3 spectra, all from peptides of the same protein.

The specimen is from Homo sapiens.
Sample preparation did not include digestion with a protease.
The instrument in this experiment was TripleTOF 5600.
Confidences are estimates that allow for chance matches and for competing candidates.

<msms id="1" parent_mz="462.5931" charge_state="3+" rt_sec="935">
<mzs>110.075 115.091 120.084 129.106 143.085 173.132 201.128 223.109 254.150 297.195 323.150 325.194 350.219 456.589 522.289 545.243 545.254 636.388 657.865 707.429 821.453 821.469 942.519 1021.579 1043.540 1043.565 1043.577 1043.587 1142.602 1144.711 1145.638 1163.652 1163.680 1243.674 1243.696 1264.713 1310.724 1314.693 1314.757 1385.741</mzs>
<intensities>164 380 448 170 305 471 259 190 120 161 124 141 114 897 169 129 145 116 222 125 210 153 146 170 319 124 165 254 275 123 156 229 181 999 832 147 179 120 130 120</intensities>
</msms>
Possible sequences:
1) AATVTGKLVHANFG, high
Fragment matches:
| m/z | ion |
|---|---|
| 223.109 | y2 |
| 545.243 | y5 |
| 942.519 | y9 |
| 1043.565 | y10 |
| 522.289 | y10++ |
| 1142.602 | y11 |
| 1243.674 | y12 |
| 1314.693 | y13 |
| 657.865 | y13++ |
| 143.085 | b2 |
| 1163.652 | b12 |
| 1310.724 | b13 |
| 325.194 | b4-H2O |
| 1145.638 | b12-H2O |
| 115.091 | a2 |
| 456.589 | precursor-H2O+++ |
| 1385.741 | precursor |
| 173.132 | TV-CO internal |
| 201.128 | TV internal |
| 323.150 | HAN internal |
| 350.219 | LVH internal |

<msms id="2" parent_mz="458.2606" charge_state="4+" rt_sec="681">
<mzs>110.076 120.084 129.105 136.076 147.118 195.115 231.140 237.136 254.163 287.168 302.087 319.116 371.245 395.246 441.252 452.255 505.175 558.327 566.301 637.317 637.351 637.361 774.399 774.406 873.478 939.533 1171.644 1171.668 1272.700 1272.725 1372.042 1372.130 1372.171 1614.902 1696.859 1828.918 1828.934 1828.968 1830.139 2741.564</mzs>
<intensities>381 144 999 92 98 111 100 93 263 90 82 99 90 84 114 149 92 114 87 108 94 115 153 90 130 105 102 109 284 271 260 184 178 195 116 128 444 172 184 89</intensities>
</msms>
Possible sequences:
1) SKAATVTGKLVHANFGTK, high
Fragment matches:
| m/z | ion |
|---|---|
| 147.118 | y1 |
| 452.255 | y4 |
| 566.301 | y5 |
| 637.317 | y6 |
| 774.399 | y7 |
| 873.478 | y8 |
| 1171.668 | y11 |
| 1272.700 | y12 |
| 1614.902 | y16 |
| 287.168 | b3 |
| 558.327 | b6 |
| 129.105 | y1-H2O |
| 231.140 | y2-NH3 |
| 441.252 | b5-H2O |
| 120.084 | immonium F |

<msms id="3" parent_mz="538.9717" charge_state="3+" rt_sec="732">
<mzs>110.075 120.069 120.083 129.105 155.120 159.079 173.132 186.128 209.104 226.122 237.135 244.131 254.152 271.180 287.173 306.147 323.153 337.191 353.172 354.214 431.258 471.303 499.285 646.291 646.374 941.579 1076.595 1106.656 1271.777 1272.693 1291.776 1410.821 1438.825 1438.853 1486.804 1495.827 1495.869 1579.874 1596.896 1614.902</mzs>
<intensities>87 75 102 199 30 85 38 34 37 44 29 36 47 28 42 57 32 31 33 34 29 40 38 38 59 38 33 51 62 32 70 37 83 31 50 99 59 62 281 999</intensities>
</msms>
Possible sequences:
1) KAATVTGKLVHANFGT, high
Fragment matches:
| m/z | ion |
|---|---|
| 120.069 | y1 |
| 646.291 | y6 |
| 1486.804 | y15 |
| 271.180 | b3 |
| 471.303 | b5 |
| 1106.656 | b11 |
| 1291.776 | b13 |
| 646.374 | b13++ |
| 1438.825 | b14 |
| 1495.827 | b15 |
| 159.079 | y2-H2O |
| 306.147 | y3-H2O |
| 254.152 | b3-NH3 |
| 354.214 | b4-H2O |
| 1410.821 | a14 |
| 1614.902 | precursor |
| 226.122 | AAT-H2O internal |
| 244.131 | AAT internal |
| 287.173 | TGK internal |
| 323.153 | HAN internal |
| 120.083 | immonium F |

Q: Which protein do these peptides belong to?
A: Transferrin receptor protein 1 (TFRC, P02786).

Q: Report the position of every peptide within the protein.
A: SKAATVTGKLVHANFGTK (223-240), KAATVTGKLVHANFGT (224-239), AATVTGKLVHANFG (225-238).

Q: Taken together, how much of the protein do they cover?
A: Coverage by residue: 18 of 760 (2%).